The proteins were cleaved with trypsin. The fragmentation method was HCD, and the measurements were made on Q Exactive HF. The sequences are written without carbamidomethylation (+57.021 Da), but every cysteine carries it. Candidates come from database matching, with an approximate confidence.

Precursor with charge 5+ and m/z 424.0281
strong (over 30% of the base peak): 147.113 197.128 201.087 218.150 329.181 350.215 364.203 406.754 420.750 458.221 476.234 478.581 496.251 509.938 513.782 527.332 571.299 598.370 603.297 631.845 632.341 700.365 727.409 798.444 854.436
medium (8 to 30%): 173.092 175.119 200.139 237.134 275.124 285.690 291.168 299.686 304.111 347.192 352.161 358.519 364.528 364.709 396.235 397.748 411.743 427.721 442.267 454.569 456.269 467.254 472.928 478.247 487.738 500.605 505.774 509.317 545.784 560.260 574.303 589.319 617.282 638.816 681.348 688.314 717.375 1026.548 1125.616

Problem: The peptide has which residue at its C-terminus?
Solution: Lysine, i.e. K.

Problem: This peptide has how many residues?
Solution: Number of residues: 18.

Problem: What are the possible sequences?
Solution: RKLEAELADVHHQLEEAK
Conf.: high
Other candidates: nothing close

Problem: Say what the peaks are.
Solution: 147.113 (y1) | 173.092 (EA-CO internal) | 200.139 (y2-H2O) | 201.087 (EA internal) | 218.150 (y2) | 237.134 (VH internal) | 275.124 (HH internal) | 299.686 (b5++) | 329.181 (y3-H2O) | 347.192 (y3) | 352.161 (DVH internal) | 411.743 (b7-H2O++) | 420.750 (b7++) | 427.721 (y7++) | 442.267 (KLEA internal) | 456.269 (b8++) | 458.221 (y4-H2O) | 467.254 (b12+++) | 476.234 (y4) | 487.738 (y8-NH3++) | 496.251 (y8++) | 509.317 (b4-H2O) | 509.938 (b13+++) | 513.782 (b9++) | 527.332 (b4) | 545.784 (y9++) | 589.319 (y5) | 598.370 (b5) | 603.297 (y10++) | 631.845 (b11++) | 632.341 (b11++ iso1) | 638.816 (y11++) | 717.375 (y6) | 727.409 (b6) | 854.436 (y7) | 1026.548 (b9) | 1125.616 (b10)